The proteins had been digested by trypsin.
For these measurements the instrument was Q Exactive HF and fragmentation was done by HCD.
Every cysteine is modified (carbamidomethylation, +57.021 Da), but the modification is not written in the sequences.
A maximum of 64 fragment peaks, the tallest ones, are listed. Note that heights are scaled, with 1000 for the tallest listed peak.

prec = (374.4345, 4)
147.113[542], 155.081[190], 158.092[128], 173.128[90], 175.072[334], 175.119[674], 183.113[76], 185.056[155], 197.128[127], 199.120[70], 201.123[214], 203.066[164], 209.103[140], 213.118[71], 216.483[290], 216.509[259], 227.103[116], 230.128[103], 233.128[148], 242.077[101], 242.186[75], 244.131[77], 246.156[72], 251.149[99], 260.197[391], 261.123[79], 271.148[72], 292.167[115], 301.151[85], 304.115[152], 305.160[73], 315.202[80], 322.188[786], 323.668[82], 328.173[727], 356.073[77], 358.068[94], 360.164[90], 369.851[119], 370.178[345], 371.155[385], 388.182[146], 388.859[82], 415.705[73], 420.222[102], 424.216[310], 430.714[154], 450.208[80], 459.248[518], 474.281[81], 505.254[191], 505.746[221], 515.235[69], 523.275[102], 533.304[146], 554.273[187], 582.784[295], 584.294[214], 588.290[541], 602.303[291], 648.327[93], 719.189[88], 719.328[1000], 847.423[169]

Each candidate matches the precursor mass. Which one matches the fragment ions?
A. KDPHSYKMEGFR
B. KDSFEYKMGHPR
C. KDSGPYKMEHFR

KDSGPYKMEHFR, labeled C.

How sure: very strong
Identified fragments:
int. GP: 155.08
y1-NH3: 158.09
int. DS-CO: 175.07
y1: 175.12
int. DS-H2O: 185.06
int. DS: 203.07
b2-NH3: 227.10
y3(2+): 230.13
int. PY-CO: 233.13
b2: 244.13
int. PY: 261.12
int. YK: 292.17
y2-NH3: 305.16
y2: 322.19
y5(2+): 360.16
y8(3+): 369.85
parent-NH3(4+): 370.18
b4-NH3: 371.16
b4: 388.18
y9(3+): 388.86
y6-NH3(2+): 415.71
y6(2+): 424.22
y3: 459.25
y7(2+): 505.75
y8(2+): 554.27
y9(2+): 582.78
y4: 588.29
y5: 719.33
y6: 847.42